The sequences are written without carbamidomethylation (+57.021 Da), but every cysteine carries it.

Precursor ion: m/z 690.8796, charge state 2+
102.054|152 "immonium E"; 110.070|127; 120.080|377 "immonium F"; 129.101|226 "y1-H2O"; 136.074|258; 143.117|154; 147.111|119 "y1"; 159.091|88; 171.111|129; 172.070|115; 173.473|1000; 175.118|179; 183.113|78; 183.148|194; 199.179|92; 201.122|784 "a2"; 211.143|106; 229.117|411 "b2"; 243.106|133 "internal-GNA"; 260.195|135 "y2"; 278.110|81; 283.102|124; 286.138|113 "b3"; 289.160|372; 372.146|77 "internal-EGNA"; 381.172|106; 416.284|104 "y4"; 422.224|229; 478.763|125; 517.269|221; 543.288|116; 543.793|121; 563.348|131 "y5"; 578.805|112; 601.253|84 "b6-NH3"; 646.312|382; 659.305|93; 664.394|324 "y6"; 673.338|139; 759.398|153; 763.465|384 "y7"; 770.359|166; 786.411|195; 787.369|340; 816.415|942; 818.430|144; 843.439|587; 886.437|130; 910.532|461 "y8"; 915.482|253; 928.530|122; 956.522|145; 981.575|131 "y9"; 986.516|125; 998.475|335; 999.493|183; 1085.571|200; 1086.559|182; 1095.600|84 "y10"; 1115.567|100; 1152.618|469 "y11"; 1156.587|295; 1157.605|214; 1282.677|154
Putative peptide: VEGNAFVTFGVIK, 99%
Modifications: none; Formula: C65H101N15O18; Calculated mass: 1379.7449 Da; Error: -0.2 ppm; Intensity explained: 33%; Backbone bonds with an ion: 10 of 12; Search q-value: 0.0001; Stretches of unproven order: V1-E2, G10-V11
Probably co-isolated: RPFTGNLGLEAVGIELDNR [z=3] - y1 175.118, y2 289.160, y4 517.269, y5 646.312, b6 673.338, y6 759.398, y7 816.415, b8 843.439, y8 915.482, b9 956.522, y9 986.516, b10 1085.571, y10 1115.567

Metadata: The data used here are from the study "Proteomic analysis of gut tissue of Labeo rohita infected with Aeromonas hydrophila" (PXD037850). The sample under study is from Labeo rohita. Sample details: material: intestine tissue; treatment: vehicle (PBS injection); time: 48 hours post infection. Proteins were cut into peptides with trypsin. Setup: Orbitrap Fusion, HCD.